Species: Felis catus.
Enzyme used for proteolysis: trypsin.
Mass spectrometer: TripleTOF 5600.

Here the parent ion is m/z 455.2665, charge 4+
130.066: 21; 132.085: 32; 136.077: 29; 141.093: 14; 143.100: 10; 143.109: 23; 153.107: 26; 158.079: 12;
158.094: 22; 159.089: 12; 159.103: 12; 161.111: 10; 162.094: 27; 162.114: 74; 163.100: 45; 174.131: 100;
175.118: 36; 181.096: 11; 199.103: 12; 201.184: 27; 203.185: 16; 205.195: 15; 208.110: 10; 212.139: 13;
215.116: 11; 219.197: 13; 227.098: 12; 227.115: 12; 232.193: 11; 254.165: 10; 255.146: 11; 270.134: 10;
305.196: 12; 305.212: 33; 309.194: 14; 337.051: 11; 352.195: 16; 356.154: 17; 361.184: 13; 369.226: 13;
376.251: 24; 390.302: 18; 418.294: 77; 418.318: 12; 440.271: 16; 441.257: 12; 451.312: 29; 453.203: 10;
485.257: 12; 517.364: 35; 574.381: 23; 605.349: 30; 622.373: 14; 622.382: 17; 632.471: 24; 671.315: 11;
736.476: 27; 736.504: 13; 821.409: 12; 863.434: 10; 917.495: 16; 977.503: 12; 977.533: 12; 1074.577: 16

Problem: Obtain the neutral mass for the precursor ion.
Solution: 1817.037 Da, from (m/z − 1.00728) × 4.

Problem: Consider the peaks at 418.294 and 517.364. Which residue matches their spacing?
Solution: The gap is 99.070, which matches valine (V), residue mass 99.068.

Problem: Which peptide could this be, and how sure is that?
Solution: (itraq8)-IVVQPPEEPRPPR [0.99]

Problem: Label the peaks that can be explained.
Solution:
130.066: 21 ?; 132.085: 32 ?; 136.077: 29 ?; 141.093: 14 ?; 143.100: 10 ?; 143.109: 23 ?; 153.107: 26 ?; 158.079: 12 ?;
158.094: 22 y1-NH3; 159.089: 12 ?; 159.103: 12 ?; 161.111: 10 ?; 162.094: 27 ?; 162.114: 74 ?; 163.100: 45 ?; 174.131: 100 ?;
175.118: 36 y1; 181.096: 11 ?; 199.103: 12 ?; 201.184: 27 ?; 203.185: 16 ?; 205.195: 15 ?; 208.110: 10 ?; 212.139: 13 ?;
215.116: 11 ?; 219.197: 13 ?; 227.098: 12 ?; 227.115: 12 ?; 232.193: 11 ?; 254.165: 10 ?; 255.146: 11 y2-NH3; 270.134: 10 ?;
305.196: 12 ?; 305.212: 33 cleaved tag; 309.194: 14 ?; 337.051: 11 ?; 352.195: 16 y3-NH3; 356.154: 17 ?; 361.184: 13 ?; 369.226: 13 y3;
376.251: 24 ?; 390.302: 18 a1; 418.294: 77 b1; 418.318: 12 ?; 440.271: 16 ?; 441.257: 12 ?; 451.312: 29 ?; 453.203: 10 ?;
485.257: 12 ?; 517.364: 35 b2; 574.381: 23 ?; 605.349: 30 y5-NH3; 622.373: 14 ?; 622.382: 17 y5; 632.471: 24 ?; 671.315: 11 ?;
736.476: 27 ?; 736.504: 13 ?; 821.409: 12 ?; 863.434: 10 y7-NH3; 917.495: 16 ?; 977.503: 12 y8; 977.533: 12 ?; 1074.577: 16 y9

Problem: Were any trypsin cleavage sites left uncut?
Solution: Zero.